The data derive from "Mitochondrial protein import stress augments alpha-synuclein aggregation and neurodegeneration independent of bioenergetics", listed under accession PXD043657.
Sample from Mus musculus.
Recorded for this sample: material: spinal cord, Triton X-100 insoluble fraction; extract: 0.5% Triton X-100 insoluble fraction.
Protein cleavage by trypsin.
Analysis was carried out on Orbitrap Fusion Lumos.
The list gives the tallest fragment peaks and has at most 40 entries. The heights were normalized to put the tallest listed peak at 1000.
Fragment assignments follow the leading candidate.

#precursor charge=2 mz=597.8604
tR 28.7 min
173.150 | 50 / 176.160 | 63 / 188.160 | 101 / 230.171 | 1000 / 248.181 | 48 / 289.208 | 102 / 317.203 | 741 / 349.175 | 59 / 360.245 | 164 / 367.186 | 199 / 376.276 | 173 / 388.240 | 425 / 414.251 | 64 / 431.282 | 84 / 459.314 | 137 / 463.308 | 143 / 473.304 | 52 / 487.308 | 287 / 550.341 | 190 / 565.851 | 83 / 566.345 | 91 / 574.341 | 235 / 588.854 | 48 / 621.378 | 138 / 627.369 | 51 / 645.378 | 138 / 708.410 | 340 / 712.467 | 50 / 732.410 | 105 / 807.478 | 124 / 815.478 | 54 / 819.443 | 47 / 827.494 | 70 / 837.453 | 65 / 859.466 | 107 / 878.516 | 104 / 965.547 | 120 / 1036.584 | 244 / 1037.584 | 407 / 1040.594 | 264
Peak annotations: 230.171: whole tag | 317.203: b1 | 388.240: b2 | 708.410: y5 | 487.308: b3 | 574.341: b4 | 550.341: y3 | 376.276: y1 | 360.245: a2 | 463.308: y2 | 645.378: b5 | 621.378: y4 | 459.314: a3 | 807.478: y6 | 732.410: b6 | 878.516: y7 | 289.208: a1 | 627.369: b5-H2O | 588.854: precursor-H2O++ | 819.443: b7
Proposed peptide: (tmt)-SAVSASSK(tmt)
Conf.: 99%
Mods: a TMT 6/10/11-plex tag on the N-terminus and a TMT 6/10/11-plex tag on K8
Theoretical neutral mass: 1193.7021 Da
Intensity explained: 67%
Bonds covered: 7 of 7
From protein: Cytochrome b-c1 complex subunit 7 (Uqcrb, Q9D855)
Residues: 5-12
Taxon: Mus musculus